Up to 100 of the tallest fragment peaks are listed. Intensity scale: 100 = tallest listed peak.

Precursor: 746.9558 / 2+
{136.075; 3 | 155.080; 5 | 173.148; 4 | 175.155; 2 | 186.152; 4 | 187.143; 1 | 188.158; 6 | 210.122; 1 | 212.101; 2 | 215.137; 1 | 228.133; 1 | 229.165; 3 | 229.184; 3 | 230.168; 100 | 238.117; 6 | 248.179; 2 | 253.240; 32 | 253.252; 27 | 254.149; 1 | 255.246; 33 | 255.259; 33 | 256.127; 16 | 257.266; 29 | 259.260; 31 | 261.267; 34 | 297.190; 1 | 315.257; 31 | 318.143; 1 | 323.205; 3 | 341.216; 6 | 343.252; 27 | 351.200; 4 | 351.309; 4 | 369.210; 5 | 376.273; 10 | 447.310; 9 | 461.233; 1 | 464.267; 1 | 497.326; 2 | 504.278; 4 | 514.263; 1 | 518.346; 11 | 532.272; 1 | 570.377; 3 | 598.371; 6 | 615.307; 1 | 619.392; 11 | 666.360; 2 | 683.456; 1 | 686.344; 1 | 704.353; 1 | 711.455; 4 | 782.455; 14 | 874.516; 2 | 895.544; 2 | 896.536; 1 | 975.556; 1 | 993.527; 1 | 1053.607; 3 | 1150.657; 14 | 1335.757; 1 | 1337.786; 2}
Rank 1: [+229.1629]-LPGTIYTAAK[+229.1629] 99%
PTMs: a TMT 6/10/11-plex tag on the N-terminus and a TMT 6/10/11-plex tag on K10
Molecular formula: C64[13C]8H119N13[15N]2O18
Theoretical neutral mass: 1491.9067 Da
Mass error: -6.4 ppm
Matched intensity: 49%
Bonds covered: 9 of 9
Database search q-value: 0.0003
Protein match: Hydroxysteroid dehydrogenase-like protein 2 (MGAL_10B011465, A0A8B6BVE0)
Organism: Mytilus galloprovincialis
Labelled peaks:
376.273 → y1
447.310 → y2
518.346 → y3
619.392 → y4
782.455 → y5
895.544 → y6
1053.607 → y8
1150.657 → y9
343.252 → b1
497.326 → b3
598.371 → b4
711.455 → b5
874.516 → b6
975.556 → b7
315.257 → a1
570.377 → a4
683.456 → a5
238.117 → internal PGT-H2O
256.127 → internal PGT
369.210 → internal PGTI
532.272 → internal PGTIY
136.075 → imm(Y)
230.168 → whole tag

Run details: The sample comes from Mytilus galloprovincialis. The sample: material: oocytes; multiplexed conditions: seawater control, DMSO 1.5 M, ethylene glycol 1.5 M, each cryoprotectant with flash freezing or monitored slow freezing; fraction: 7. Proteins were cut into peptides with trypsin. Source instrument: LTQ Orbitrap Elite.